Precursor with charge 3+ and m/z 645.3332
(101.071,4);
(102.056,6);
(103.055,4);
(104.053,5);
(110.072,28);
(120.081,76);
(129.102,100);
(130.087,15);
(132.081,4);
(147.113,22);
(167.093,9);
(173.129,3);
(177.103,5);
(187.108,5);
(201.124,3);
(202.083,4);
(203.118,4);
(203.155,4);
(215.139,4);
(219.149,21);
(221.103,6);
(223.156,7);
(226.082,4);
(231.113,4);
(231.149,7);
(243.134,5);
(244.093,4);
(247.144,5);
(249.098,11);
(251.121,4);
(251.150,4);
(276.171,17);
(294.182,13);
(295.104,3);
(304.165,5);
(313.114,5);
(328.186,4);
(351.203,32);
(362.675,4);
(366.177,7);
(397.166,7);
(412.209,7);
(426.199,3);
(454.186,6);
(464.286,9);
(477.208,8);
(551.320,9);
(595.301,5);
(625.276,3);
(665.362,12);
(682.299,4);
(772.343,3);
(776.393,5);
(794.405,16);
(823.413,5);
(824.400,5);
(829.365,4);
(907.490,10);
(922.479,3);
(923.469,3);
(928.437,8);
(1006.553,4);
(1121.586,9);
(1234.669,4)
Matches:
1) [Carbamidomethyl]-VFMQHIDVLENSLGFK, probability 0.65
2) VFMQH[Carbamidomethyl]IDVLENSLGFK, probability 0.05
Peaks accounted for (top candidate):
(101.071,4) (imm(Q));
(102.056,6) (imm(E));
(103.055,4) (?);
(104.053,5) (imm(M));
(110.072,28) (imm(H));
(120.081,76) (imm(F));
(129.102,100) (a1+);
(130.087,15) (y1-NH3+);
(132.081,4) (?);
(147.113,22) (y1+);
(167.093,9) (?);
(173.129,3) (internal-SL-CO);
(177.103,5) (?);
(187.108,5) (?);
(201.124,3) (internal-SL);
(202.083,4) (internal-NS);
(203.118,4) (?);
(203.155,4) (?);
(215.139,4) (internal-LE-CO);
(219.149,21) (?);
(221.103,6) (?);
(223.156,7) (internal-HI-CO);
(226.082,4) (internal-EN-H2O);
(231.113,4) (?);
(231.149,7) (?);
(243.134,5) (internal-LE);
(244.093,4) (internal-EN);
(247.144,5) (?);
(249.098,11) (?);
(251.121,4) (?);
(251.150,4) (internal-HI);
(276.171,17) (a2+);
(294.182,13) (y2+);
(295.104,3) (?);
(304.165,5) (b2+);
(313.114,5) (?);
(328.186,4) (internal-IDV);
(351.203,32) (y3+);
(362.675,4) (?);
(366.177,7) (internal-HID);
(397.166,7) (internal-MQH);
(412.209,7) (?);
(426.199,3) (?);
(454.186,6) (?);
(464.286,9) (y4+);
(477.208,8) (?);
(551.320,9) (y5+);
(595.301,5) (?);
(625.276,3) (?);
(665.362,12) (y6+);
(682.299,4) (?);
(772.343,3) (?);
(776.393,5) (y7-H2O+);
(794.405,16) (y7+);
(823.413,5) (?);
(824.400,5) (?);
(829.365,4) (?);
(907.490,10) (y8+);
(922.479,3) (?);
(923.469,3) (?);
(928.437,8) (b7+);
(1006.553,4) (y9+);
(1121.586,9) (y10+);
(1234.669,4) (y11+)

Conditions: Sample source (organism): Rattus norvegicus. Digestion enzyme: trypsin.